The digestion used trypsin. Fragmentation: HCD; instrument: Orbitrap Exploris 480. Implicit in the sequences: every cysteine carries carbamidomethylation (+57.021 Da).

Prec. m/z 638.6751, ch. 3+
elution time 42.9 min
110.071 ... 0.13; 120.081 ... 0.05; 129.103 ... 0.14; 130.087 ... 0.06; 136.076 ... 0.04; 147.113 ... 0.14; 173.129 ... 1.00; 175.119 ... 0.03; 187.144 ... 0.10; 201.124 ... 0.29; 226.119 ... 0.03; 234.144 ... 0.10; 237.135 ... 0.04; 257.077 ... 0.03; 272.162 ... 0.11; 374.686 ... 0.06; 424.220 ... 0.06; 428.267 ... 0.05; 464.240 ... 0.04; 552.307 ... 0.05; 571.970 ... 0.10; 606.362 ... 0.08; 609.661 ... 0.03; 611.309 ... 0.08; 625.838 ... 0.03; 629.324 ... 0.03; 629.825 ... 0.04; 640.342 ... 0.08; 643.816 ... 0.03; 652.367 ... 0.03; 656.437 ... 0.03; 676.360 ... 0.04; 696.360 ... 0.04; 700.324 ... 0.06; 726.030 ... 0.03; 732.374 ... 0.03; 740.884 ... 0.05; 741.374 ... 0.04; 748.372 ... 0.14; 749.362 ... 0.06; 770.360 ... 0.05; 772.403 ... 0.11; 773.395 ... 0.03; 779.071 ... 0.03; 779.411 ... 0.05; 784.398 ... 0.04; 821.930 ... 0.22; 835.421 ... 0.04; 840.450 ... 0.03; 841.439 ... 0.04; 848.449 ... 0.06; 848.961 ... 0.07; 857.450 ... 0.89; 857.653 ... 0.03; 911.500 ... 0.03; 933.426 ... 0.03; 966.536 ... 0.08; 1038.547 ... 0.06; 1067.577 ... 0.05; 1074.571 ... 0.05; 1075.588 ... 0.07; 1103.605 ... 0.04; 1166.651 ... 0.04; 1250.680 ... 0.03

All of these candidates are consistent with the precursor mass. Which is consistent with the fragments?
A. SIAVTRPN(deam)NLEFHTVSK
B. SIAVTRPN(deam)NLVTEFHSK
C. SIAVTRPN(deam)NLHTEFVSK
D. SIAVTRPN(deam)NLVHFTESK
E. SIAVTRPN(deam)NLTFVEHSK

Chosen: D (SIAVTRPN(deam)NLVHFTESK).

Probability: 0.90
Could also be: SIAVTRPNN(deam)LVHFTESK [0.05]
Peaks accounted for for the first candidate:
| m/z | ion |
|---|---|
| 110.07 | imm. H |
| 120.08 | imm. F |
| 129.10 | y1-H2O+ |
| 130.09 | y1-NH3+ |
| 147.11 | y1+ |
| 173.13 | a2+ |
| 201.12 | b2+ |
| 234.14 | y2+ |
| 237.14 | internal-VH |
| 272.16 | b3+ |
| 374.69 | y6++ |
| 424.22 | y7++ |
| 464.24 | y4+ |
| 571.97 | y15+++ |
| 609.66 | y16+++ |
| 611.31 | y5+ |
| 643.82 | y11++ |
| 652.37 | b12++ |
| 748.37 | y6+ |
| 772.40 | y13++ |
| 821.93 | y14++ |
| 840.45 | b8+ |
| 848.45 | y15-H2O++ |
| 857.45 | y15++ |
| 1067.58 | b10+ |
| 1074.57 | y9+ |
| 1166.65 | b11+ |